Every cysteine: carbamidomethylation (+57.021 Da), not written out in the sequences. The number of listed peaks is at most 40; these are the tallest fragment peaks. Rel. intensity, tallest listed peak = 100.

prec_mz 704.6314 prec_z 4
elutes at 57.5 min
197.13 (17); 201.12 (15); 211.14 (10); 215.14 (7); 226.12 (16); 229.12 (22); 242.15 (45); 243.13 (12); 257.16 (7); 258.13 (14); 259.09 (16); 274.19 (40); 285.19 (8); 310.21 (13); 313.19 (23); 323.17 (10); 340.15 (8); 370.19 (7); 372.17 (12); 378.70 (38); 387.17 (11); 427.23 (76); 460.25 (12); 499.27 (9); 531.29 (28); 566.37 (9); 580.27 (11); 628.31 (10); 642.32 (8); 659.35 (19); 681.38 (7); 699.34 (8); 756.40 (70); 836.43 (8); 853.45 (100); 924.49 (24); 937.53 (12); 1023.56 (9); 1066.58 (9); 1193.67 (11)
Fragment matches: {"y2": 274.19, "y4": 460.25, "y5": 531.29, "y6": 659.35, "y7": 756.40, "y7 2+": 378.70, "y8": 853.45, "y8 2+": 427.23, "y9": 924.49, "y10": 1023.56, "b3": 242.15, "b4": 313.19, "b5": 499.27, "b6": 628.31, "b7": 699.34, "b12": 1193.67, "y2-NH3": 257.16, "y6-NH3": 642.32, "y7-NH3 2+": 370.19, "y8-NH3": 836.43, "a4": 285.19, "internal EV-CO": 201.12, "internal PL": 211.14, "internal IE-CO": 215.14, "internal PQ": 226.12, "internal EV": 229.12, "internal IE": 243.13, "internal AW": 258.13, "internal EE": 259.09, "internal PLV": 310.21, "internal PPQ": 323.17, "internal IEE": 372.17, "internal AWE": 387.17, "internal PPQAGE": 580.27, "internal PLVIEE": 681.38}
Ranked matches:
#1 AAVAWEAGKPLVIEEVEVAPPQAGEVR - 99%
PTMs: none | Chemical formula: C127H203N33O39 | Order not shown by the fragments: A1-V3, G8-V12, I13-E17, G24-E25, V26-R27

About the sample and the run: Cleaved with trypsin. The method of fragmentation was HCD.